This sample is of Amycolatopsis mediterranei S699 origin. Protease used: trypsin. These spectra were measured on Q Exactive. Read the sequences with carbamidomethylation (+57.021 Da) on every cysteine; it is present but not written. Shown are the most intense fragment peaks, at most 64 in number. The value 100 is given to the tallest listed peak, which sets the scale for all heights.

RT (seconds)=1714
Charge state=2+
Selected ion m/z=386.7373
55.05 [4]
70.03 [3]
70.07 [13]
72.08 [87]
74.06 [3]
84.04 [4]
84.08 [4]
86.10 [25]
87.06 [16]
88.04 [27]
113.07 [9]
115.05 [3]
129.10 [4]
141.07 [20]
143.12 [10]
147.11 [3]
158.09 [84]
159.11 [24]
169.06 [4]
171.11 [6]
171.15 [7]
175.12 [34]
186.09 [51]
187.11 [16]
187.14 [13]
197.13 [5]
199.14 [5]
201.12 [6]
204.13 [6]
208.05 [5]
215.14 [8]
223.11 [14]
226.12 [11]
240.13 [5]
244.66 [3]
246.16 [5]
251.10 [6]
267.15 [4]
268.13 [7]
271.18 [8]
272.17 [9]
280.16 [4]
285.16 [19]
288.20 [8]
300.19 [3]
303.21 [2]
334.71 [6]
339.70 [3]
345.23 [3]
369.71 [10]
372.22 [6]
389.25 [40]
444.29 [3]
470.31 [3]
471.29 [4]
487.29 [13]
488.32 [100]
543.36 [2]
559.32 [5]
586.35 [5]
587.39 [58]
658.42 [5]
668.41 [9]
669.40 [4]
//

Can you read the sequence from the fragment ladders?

Neutral mass 771.460 Da (precursor m/z 386.7373, 2+).

y ladder from the C-terminus, baseline water + proton = 19.018:
y1 175.12: +156.10 = R
y2 288.20: +113.08 = L/I
y3 389.25: +101.05 = T
y4 488.32: +99.07 = V
y5 587.39: +99.07 = V
y6 658.42: +71.03 = A
From the last y ion to the intact peptide (MH+): 114.05 = N

b series read N-terminus first; origin at a proton (1.007):
b2 186.09: +185.08 = tentatively A + N, or G + Q, order unknown
b3 285.16: +99.07 = V

With a calculated mass of 771.460 Da, NAVVTIR is the matched peptide. Caveat: nothing in these steps tells L from I.

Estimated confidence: high, 99%
Assigned peaks: Imm-V (72.08) | Imm-T (74.06) | Imm-L/I (86.10) | a_1 (87.06) | internal AV-CO (143.12) | a_2 (158.09) | b_2-NH3 (169.06) | internal AV (171.11) | internal VV-CO (171.15) | y_1 (175.12) | b_2 (186.09) | internal TI-CO (187.14) | internal TI-H2O (197.13) | internal VV (199.14) | internal VT (201.12) | internal TI (215.14) | y_4(2+) (244.66) | b_3-H2O (267.15) | b_3-NH3 (268.13) | y_2-NH3 (271.18) | b_3 (285.16) | y_2 (288.20) | internal VVT (300.19) | y_3-NH3 (372.22) | y_3 (389.25) | y_4-H2O (470.31) | y_4-NH3 (471.29) | y_4 (488.32) | y_5 (587.39) | y_6 (658.42)